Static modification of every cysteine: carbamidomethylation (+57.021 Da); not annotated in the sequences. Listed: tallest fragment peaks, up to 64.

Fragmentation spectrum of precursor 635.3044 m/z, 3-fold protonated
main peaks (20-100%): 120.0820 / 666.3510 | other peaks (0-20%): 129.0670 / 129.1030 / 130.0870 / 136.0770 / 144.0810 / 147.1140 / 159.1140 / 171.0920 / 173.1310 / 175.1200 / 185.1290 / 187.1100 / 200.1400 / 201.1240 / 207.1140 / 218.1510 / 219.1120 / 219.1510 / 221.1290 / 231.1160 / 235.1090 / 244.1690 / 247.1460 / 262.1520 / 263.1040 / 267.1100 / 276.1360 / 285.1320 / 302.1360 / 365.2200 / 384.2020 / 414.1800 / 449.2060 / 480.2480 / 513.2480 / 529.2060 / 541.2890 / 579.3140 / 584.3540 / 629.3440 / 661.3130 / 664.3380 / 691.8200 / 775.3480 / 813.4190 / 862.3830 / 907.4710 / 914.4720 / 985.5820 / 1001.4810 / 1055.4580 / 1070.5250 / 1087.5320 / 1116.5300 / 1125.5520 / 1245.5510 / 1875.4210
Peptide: GAFVFHEDSTFSVDFAK - almost certain
Mods: none | Mass error: +6.6 ppm | Matched intensity: 75% | Cleavages seen: 12 of 16 | Observed mass: 1902.891 Da | Order not shown by the fragments: G1-A2, V4-F5, H6-E7, D8-S9
Matched peaks: Imm-F (120.0820) | y6+ (666.3510) | y1-H2O+ (129.1030) | y1+ (147.1140) | y3+ (365.2200) | y4+ (480.2480) | y7+ (813.4190) | internal FV-CO (219.1510) | y12++ (691.8200) | internal SVD (302.1360) | y5+ (579.3140) | y2+ (218.1510) | b2+ (129.0670) | b3+ (276.1360) | y1-NH3+ (130.0870) | y2-NH3+ (201.1240) | internal FHED (529.2060) | internal FV (247.1460) | internal SV-CO (159.1140) | internal FHE (414.1800) | internal FS (235.1090) | y10+ (1116.5300) | internal DF (263.1040) | internal HE (267.1100) | internal FSVD (449.2060) | y8+ (914.4720) | internal AF (219.1120) | internal FS-CO (207.1140) | internal VFHE (513.2480) | y2-H2O+ (200.1400) | internal SV (187.1100)

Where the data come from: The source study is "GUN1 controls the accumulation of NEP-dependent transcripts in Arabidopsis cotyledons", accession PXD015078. Material from Arabidopsis thaliana was analysed. Proteins were proteolysed with trypsin. Spectra from Q Exactive.